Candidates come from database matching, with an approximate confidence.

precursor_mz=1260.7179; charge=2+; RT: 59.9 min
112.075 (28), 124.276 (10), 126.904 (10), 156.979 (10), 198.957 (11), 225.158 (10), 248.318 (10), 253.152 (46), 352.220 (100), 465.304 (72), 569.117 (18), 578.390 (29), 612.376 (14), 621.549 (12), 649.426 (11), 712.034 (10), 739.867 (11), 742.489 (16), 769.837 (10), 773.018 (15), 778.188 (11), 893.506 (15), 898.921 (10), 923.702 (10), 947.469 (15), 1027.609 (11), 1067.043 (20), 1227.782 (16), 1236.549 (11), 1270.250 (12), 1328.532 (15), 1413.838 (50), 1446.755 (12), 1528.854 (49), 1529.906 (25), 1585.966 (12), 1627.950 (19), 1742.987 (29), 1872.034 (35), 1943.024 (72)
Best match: (ac)-PLVIIAEDVDGEALSTLVLNRLK
Conf.: 99%
Calculated mass: 2519.4211 Da | Precursor error: +0.1 ppm | Share of listed intensity explained: 66% | Backbone bonds with an ion: 11 of 22 | Measured neutral mass: 2519.421 Da
Ion assignments:
112.075 28 a1
124.276 10 none
126.904 10 none
156.979 10 none
198.957 11 none
225.158 10 a2
248.318 10 none
253.152 46 b2
352.220 100 b3
465.304 72 b4
569.117 18 none
578.390 29 b5
612.376 14 none
621.549 12 none
649.426 11 b6
712.034 10 none
739.867 11 none
742.489 16 y6
769.837 10 none
773.018 15 none
778.188 11 none
893.506 15 b8
898.921 10 none
923.702 10 none
947.469 15 none
1027.609 11 none
1067.043 20 none
1227.782 16 y11
1236.549 11 none
1270.250 12 none
1328.532 15 none
1413.838 50 y13
1446.755 12 none
1528.854 49 y14
1529.906 25 none
1585.966 12 none
1627.950 19 y15
1742.987 29 y16
1872.034 35 y17
1943.024 72 y18

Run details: The specimen is from Homo sapiens. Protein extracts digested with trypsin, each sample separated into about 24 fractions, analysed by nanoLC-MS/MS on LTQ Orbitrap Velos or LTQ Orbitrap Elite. Cleavage enzyme: trypsin. Tandem mass spectra were obtained by HCD.